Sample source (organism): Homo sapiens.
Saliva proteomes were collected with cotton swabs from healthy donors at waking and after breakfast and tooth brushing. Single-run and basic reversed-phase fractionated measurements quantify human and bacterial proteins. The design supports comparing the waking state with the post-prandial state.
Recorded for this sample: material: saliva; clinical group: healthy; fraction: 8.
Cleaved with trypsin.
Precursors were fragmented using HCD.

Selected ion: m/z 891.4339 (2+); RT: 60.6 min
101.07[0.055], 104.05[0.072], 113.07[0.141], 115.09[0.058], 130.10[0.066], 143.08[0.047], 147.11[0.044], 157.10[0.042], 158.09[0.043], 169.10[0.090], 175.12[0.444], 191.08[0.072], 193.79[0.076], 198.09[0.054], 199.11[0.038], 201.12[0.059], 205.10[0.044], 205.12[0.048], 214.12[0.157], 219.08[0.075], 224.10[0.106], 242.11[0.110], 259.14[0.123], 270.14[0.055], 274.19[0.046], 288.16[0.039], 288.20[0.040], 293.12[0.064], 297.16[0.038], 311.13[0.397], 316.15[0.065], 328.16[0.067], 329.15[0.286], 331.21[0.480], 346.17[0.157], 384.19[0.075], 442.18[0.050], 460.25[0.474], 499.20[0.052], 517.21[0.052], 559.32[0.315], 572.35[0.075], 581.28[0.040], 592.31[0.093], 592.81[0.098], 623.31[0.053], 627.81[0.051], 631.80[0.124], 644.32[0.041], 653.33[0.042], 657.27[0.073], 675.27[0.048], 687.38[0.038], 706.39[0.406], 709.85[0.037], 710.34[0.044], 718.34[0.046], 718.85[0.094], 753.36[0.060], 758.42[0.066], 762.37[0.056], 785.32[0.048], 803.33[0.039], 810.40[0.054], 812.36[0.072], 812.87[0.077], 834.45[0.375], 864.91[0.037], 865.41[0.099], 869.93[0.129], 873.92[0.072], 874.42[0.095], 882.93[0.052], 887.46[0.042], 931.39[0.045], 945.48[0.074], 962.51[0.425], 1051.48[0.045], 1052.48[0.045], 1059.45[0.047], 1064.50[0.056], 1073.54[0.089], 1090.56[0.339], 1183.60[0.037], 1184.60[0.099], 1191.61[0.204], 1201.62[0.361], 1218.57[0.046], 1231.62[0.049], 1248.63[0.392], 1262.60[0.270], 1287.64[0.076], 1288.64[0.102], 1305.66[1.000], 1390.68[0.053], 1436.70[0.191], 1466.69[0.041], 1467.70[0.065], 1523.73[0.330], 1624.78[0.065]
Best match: R(cit)TSMGGTQQQFVEGVR 99%
Modifications: citrullination on R1
Molecular formula: C73H120N24O26S
Theoretical neutral mass: 1780.8526 Da
Precursor error: +0.3 ppm
Matched intensity: 63%
Cleavages seen: 15 of 15
Protein match: Catenin beta-1 (CTNNB1, P35222)
Position in protein: 550-565
Taxon: Homo sapiens
Observed mass: 1780.853 Da
Identified fragments:
  101.07 Imm-Q
  104.05 Imm-M
  130.10 a(1)
  157.10 internal GV
  158.09 y(1)-NH3
  175.12 y(1)
  191.08 internal SM-CO
  219.08 internal SM
  242.11 b(2)-NH3
  259.14 b(2)
  274.19 y(2)
  328.16 b(3)-H2O
  329.15 b(3)-NH3
  331.21 y(3)
  346.17 b(3)
  460.25 y(4)
  517.21 b(5)-NH3
  559.32 y(5)
  644.32 y(12)-H2O²⁺
  653.33 y(12)²⁺
  675.27 b(7)-NH3
  706.39 y(6)
  709.85 y(13)-H2O²⁺
  710.34 y(13)-NH3²⁺
  718.85 y(13)²⁺
  753.36 y(14)-H2O²⁺
  762.37 y(14)²⁺
  803.33 b(8)-NH3
  834.45 y(7)
  882.93 precursor-NH3²⁺
  931.39 b(9)-NH3
  945.48 y(8)-NH3
  962.51 y(8)
  1059.45 b(10)-NH3
  1073.54 y(9)-NH3
  1090.56 y(9)
  1191.61 y(10)
  1248.63 y(11)
  1287.64 y(12)-H2O
  1288.64 y(12)-NH3
  1305.66 y(12)
  1436.70 y(13)
  1523.73 y(14)
  1624.78 y(15)